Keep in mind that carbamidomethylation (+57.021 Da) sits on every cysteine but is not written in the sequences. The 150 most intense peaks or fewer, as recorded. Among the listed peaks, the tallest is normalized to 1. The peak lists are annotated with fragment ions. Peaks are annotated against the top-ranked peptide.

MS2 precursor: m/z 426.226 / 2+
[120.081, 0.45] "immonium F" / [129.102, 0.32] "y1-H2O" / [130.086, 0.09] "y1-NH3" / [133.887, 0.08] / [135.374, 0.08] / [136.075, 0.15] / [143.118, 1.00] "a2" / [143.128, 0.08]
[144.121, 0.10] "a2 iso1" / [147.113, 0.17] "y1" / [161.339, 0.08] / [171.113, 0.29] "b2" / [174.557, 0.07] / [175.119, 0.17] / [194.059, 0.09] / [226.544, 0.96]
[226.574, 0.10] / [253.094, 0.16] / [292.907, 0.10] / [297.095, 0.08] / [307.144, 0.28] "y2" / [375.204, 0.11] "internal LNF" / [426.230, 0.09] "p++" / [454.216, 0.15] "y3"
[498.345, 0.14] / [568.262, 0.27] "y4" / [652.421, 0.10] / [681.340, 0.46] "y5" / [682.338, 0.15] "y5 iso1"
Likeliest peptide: AVLNFCK, firm, 99%
Mods: only the fixed ones
Elemental formula: C38H62N10O10S
Intensity explained: 62%
Bond coverage: 5 of 6
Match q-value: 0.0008

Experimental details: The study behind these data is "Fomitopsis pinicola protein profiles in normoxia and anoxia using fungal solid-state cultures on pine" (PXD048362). The origin of the sample is Fomitopsis pinicola. Proteolytic enzyme: trypsin. Instrument of acquisition: Orbitrap Exploris 480.